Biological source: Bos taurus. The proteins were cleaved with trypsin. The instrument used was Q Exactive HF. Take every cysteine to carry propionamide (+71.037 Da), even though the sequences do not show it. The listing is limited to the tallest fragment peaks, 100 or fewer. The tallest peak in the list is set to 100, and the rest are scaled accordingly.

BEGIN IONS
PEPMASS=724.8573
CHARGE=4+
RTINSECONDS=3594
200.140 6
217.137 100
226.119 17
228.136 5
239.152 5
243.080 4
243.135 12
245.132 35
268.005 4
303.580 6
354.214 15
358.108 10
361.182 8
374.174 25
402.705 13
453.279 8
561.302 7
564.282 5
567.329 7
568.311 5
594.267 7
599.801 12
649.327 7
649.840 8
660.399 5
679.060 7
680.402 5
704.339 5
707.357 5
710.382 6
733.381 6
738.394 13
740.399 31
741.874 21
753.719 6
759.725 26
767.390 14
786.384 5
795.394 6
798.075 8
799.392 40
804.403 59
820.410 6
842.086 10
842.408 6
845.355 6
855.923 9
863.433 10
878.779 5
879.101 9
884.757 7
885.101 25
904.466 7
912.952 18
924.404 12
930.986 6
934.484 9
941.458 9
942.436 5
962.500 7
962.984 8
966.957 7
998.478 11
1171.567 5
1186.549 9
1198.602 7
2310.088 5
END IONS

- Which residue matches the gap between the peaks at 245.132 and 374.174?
  Difference 129.042, in line with glutamate (E) (residue mass 129.043).

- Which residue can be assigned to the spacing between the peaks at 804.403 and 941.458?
  Observed difference: 137.055. Matching residue: histidine (H). Residue mass: 137.059.

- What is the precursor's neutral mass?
  In daltons, 2895.400, from (m/z − 1.00728) × 4.

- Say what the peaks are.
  {"594.27": "y6", "707.36": "y7 +I", "804.40": "y8 +P", "402.71": "y8++", "941.46": "y9 +H", "998.48": "y10 +G", "1198.60": "y12 +SL", "599.80": "y12++", "649.33": "y13++ +V", "741.87": "y16++ +GGA", "799.39": "y17++ +N[+0.9840]", "855.92": "y18++ +I", "912.95": "y19++ +N", "962.50": "y20++ +V", "759.73": "y23+++ +PQK", "798.08": "y24+++ +D", "884.76": "y26+++ +EM", "245.13": "b2 +ML", "374.17": "b3 +E", "845.36": "b7", "1186.55": "b10 +KVN", "740.40": "y8-CH4SO", "786.38": "y8-H2O", "934.48": "y10-CH4SO", "767.39": "y17-CH4SO++", "1171.57": "b23-H2O++", "217.14": "a2", "200.14": "NI-CO internal", "226.12": "PQ internal", "228.14": "NI internal", "243.14": "LE internal", "354.21": "PQK internal", "453.28": "PQKV internal"}

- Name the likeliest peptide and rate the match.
  * MLEMDPQKVNIN[+0.9840]GGAVSLGHPIGM[+15.9949]SGAR [confident]

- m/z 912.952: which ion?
  Identity of m/z 912.952: y19++ - the last 19 residues (NINGGAVSLGHPIGMSGAR), charge 2+.

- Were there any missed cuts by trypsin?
  1 missed: after K8.